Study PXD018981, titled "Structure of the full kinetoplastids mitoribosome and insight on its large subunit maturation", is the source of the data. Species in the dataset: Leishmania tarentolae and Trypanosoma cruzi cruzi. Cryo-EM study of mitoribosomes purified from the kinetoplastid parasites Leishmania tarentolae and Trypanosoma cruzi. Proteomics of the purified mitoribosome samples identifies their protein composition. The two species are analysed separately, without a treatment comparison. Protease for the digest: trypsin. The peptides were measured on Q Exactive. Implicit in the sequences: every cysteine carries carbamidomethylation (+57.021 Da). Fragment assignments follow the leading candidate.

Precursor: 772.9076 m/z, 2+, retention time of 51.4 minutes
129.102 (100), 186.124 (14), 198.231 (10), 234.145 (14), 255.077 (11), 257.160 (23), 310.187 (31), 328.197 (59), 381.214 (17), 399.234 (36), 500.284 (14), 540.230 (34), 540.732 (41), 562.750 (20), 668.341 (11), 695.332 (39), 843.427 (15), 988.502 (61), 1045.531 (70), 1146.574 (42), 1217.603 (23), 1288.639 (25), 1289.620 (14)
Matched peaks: {"y1-18": 129.102, "int. GK": 186.124, "y2": 234.145, "b3": 257.160, "b4-18": 310.187, "b4": 328.197, "y3": 381.214, "b5": 399.234, "b6": 500.284, "y6": 695.332, "y9": 988.502, "y10": 1045.531, "y11": 1146.574, "y12": 1217.603, "y13": 1288.639}
Proposed peptides:
1. AGKAATGPPVGQEFSK	99%
Molecular formula: C68H109N19O22
Mass error: +0.8 ppm
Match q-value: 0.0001